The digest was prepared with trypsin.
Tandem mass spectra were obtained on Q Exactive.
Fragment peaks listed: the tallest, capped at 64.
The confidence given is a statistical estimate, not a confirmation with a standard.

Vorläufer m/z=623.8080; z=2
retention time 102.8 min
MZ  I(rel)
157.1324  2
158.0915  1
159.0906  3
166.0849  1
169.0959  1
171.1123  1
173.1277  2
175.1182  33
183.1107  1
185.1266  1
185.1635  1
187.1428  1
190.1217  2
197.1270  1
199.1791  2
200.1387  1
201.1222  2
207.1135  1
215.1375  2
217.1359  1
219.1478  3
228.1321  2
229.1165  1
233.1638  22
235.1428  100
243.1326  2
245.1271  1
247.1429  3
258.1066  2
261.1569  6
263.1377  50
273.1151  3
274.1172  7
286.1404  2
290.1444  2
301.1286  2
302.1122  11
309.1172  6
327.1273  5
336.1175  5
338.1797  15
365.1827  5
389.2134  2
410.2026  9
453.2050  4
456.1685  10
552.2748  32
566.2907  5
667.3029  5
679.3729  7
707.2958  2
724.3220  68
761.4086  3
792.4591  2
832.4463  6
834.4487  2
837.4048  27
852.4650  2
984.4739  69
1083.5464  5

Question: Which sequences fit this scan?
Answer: YVFLGDYVDR
Confidence: very high

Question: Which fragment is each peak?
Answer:
158.0915  y1-17
171.1123  LG internal
175.1182  y1
219.1478  VF-28 internal
233.1638  FL-28 internal
235.1428  a2
245.1271  b2-18
247.1429  VF internal
261.1569  FL internal
263.1377  b2
273.1151  y2-17
286.1404  LGD internal
290.1444  y2
336.1175  GDY internal
389.2134  y3
410.2026  b3
552.2748  y4
667.3029  y5
707.2958  y6-17
724.3220  y6
837.4048  y7
984.4739  y8
1083.5464  y9

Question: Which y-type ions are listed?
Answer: y1, y2, y3, y4, y5, y6, y7, y8 and y9.

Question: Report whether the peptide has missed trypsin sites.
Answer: None.

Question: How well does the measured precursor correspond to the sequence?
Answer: The m/z should be 623.8088 in theory, so the error is -1.2 ppm.